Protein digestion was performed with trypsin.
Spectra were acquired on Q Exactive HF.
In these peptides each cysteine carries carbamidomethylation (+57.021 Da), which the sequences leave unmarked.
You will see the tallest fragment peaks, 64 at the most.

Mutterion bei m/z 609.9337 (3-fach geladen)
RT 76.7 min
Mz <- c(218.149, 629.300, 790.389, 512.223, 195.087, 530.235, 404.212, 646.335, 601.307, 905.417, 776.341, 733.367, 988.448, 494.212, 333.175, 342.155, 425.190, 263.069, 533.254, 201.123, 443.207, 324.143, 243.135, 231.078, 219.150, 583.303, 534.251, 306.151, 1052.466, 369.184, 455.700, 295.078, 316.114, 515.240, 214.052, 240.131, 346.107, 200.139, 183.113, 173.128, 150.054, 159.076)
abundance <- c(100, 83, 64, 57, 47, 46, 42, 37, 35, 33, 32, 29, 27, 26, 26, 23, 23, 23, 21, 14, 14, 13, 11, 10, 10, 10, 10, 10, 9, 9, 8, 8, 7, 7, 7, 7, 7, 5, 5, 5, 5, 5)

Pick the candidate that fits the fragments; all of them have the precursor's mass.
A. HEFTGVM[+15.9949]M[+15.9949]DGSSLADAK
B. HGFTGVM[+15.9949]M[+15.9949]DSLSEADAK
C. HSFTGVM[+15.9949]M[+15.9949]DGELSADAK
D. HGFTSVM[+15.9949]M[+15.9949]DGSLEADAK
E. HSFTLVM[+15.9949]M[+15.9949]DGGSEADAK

Final answer: D, HGFTSVM[+15.9949]M[+15.9949]DGSLEADAK.

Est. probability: 99%
Labelled peaks: b2 at 195.087, y2-H2O at 200.139, y2-NH3 at 201.123, y2 at 218.149, int. LE at 243.135, int. M[+15.9949]D at 263.069, int. M[+15.9949]M[+15.9949] at 295.078, b6-H2O^2+ at 306.151, int. EAD at 316.114, b3-H2O at 324.143, y3 at 333.175, b3 at 342.155, y4 at 404.212, b4-H2O at 425.190, b4 at 443.207, b5-H2O at 512.223, y5-H2O at 515.240, b5 at 530.235, y5 at 533.254, a6 at 601.307, b6 at 629.300, y6 at 646.335, y7 at 733.367, b7 at 776.341, y8 at 790.389, y9 at 905.417, y10-CH4SO at 988.448, y10 at 1052.466